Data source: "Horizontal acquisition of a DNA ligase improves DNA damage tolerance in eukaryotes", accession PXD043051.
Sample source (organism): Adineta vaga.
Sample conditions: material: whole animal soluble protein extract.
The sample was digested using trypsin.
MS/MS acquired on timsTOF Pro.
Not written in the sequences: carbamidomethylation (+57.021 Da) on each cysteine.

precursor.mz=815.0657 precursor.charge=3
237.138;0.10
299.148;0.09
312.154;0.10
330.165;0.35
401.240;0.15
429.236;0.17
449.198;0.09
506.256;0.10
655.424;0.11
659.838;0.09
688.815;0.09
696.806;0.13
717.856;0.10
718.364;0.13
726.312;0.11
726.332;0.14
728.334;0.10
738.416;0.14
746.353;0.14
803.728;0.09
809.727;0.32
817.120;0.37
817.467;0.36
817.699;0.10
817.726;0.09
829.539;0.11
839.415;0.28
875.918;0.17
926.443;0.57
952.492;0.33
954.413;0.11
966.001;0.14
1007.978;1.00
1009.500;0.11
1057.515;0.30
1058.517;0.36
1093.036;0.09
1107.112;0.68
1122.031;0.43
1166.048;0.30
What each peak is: y_4^2 (299.15), b_3-H2O (312.15), b_3 (330.17), a_4 (401.24), b_4 (429.24), b_12^2 (696.81), y_12^2 (717.86), y_5 (726.33), b_13^2 (746.35), y_6 (839.42), y_14^2 (875.92), y_15^2 (926.44), y_7 (952.49), y_16^2 (1007.98), y_17^2 (1057.52), y_18^2 (1122.03)
Candidates, best first:
* LSEVYTCRPGDNVLLECYVR	confident
PTMs: only the fixed ones | Molecular formula: C105H167N29O34S2 | Monoisotopic mass: 2442.1672 Da | Bond coverage: 11 of 19 | Observed mass: 2442.175 Da | Stretches of unproven order: L1-S2, C7-R8, P9-N12, C17-R20